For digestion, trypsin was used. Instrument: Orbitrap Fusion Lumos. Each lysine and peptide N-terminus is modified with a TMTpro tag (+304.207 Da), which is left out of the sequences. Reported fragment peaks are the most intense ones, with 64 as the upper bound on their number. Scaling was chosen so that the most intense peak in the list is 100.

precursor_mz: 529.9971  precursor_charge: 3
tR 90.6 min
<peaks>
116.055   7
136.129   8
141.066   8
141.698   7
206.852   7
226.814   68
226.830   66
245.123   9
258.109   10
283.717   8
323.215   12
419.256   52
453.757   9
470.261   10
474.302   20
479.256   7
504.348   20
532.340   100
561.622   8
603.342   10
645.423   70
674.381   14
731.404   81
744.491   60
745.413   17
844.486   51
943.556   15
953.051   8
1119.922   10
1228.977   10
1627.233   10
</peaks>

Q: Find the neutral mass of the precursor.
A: In daltons, 1586.969, from (m/z − 1.00728) × 3.

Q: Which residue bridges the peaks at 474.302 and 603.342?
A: Difference 129.040, in line with glutamate (E) (residue mass 129.043).

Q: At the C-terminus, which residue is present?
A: R (arginine).

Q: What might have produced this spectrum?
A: {"NILVIGAEVLSR": "99%"}

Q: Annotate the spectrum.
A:
532.340 → b2
731.404 → y7
645.423 → b3
744.491 → b4
419.256 → b1
844.486 → y8
504.348 → a2
474.302 → y4
943.556 → y9
674.381 → y6
603.342 → y5
258.109 → internal GAE
245.123 → y2-NH3

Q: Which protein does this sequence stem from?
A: Beta-ketoacyl-[acyl-carrier-protein] synthase III (fabH, Q6MLJ5), residues 137 to 148.

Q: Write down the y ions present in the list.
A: y4, y5, y6, y7, y8 and y9.

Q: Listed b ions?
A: b1, b2, b3 and b4.